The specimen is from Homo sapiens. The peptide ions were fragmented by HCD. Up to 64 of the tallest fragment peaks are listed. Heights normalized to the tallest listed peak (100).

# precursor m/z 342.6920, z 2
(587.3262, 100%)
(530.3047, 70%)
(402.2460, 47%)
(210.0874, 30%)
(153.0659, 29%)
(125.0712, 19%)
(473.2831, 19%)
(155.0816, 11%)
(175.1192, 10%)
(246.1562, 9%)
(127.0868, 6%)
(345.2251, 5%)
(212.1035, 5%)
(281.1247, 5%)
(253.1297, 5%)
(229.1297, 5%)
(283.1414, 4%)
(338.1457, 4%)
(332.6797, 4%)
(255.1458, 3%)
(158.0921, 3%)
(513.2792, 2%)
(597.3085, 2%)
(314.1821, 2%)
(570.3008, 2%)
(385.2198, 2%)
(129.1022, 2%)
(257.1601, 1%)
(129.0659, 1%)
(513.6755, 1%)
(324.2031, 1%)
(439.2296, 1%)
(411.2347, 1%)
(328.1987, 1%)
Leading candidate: PGGAGVAR
Confidence in the match: confident
Modifications: none
Formula: C28H49N11O9
Monoisotopic mass: 683.3715 Da
Intensity explained: 75%
Cleavages seen: 7 of 7
Protein match: Neurogranin (NRGN, Q92686)
Position in protein: 61-68
Taxon: Homo sapiens
Measured neutral mass: 683.369 Da
Residues whose order the peaks leave open: none
Peaks accounted for:
587.3262  y7
530.3047  y6
402.2460  y4
473.2831  y5
155.0816  b2
175.1192  y1
246.1562  y2
127.0868  a2
345.2251  y3
212.1035  b3
229.1297  y2-NH3
283.1414  b4
255.1458  a4
158.0921  y1-NH3
513.2792  y6-NH3
570.3008  y7-NH3
385.2198  y4-NH3
129.0659  internal-GA
439.2296  b6
411.2347  a6
328.1987  y3-NH3